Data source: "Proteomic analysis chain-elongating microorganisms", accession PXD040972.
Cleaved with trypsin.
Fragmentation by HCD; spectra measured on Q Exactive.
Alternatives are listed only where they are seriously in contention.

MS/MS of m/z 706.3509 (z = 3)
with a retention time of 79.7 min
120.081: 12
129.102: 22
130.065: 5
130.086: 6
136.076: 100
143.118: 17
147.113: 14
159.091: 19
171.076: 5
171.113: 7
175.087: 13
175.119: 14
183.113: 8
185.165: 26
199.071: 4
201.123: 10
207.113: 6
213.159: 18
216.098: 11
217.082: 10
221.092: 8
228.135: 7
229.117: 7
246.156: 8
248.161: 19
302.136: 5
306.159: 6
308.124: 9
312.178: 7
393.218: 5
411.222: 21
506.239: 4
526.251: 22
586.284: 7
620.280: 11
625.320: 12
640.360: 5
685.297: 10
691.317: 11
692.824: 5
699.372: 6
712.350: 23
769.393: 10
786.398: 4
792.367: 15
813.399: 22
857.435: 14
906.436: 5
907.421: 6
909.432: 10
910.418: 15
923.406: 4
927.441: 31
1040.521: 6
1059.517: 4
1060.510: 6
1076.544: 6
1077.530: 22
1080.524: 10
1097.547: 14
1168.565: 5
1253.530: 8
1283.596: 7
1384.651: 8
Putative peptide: INDKN[Deamidated]LSAYGLNTSVDYTK
How sure: toss-up
Other possibilities: IN[Deamidated]DKNLSAYGLNTSVDYTK (toss-up)
The fragments leave the site open.
Precursor neutral mass: 2116.031 Da
Assignments, taking the likeliest candidate: y1-18 (129.102), y1-17 (130.086), immonium Y (136.076), internal GL-28 (143.118), y1 (147.113), internal GL (171.113), internal LS-18 (183.113), internal LS (201.123), internal NT (216.098), internal YG (221.092), b2 (228.135), internal N[Deamidated]L (229.117), y2 (248.161), internal SVD (302.136), y3-18 (393.218), y3 (411.222), y4 (526.251), b5 (586.284), y5 (625.320), b6 (699.372), y6 (712.350), b7 (786.398), y7 (813.399), b8 (857.435), y8-18 (909.432), y8-17 (910.418), y8 (927.441), y9 (1040.521), b10-18 (1059.517), b10 (1077.530), y10-17 (1080.524), y10 (1097.547)